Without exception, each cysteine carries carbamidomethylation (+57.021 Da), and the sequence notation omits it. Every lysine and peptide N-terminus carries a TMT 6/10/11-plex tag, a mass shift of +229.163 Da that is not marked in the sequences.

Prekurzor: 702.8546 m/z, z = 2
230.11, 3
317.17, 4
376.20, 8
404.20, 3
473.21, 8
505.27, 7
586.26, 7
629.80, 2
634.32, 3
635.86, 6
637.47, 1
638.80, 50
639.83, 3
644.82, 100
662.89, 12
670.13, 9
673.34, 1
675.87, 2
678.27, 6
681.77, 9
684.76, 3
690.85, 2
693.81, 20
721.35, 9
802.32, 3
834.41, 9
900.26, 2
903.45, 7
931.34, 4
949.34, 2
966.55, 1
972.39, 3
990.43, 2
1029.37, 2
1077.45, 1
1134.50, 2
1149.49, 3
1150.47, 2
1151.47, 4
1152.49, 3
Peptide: SSS[Phospho]ISEEK
Reliability: 0.95
Modifications: phosphorylation on S3
Formula: C50[13C]8H100N11[15N]2O24P
Precursor error: -0.3 ppm
Protein: Apoptotic chromatin condensation inducer in the nucleus (ACIN1, Q9UKV3)
Observed mass: 1403.695 Da
Matched peaks: 317.17 (b1) | 376.20 (y1 or a2) | 404.20 (b2) | 473.21 (b3-H3PO4) | 505.27 (y2) | 586.26 (b4-H3PO4) | 634.32 (y3) | 673.34 (b5-H3PO4) | 693.81 (parent-H2O++) | 721.35 (y4) | 802.32 (b6-H3PO4) | 834.41 (y5) | 900.26 (b6) | 903.45 (y6-H3PO4) | 931.34 (b7-H3PO4) | 990.43 (y7-H3PO4) | 1029.37 (b7)

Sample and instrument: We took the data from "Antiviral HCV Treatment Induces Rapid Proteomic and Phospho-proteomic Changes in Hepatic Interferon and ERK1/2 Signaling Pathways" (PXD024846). Sample origin: Homo sapiens. Sample conditions: material: liver biopsy; clinical group: chronic hepatitis C virus infection; treatment: before and after direct-acting antiviral therapy mixed in TMT plex. Instrument for these spectra: Orbitrap Fusion. Fragment masses are of low resolution, good to about 0.5 m/z.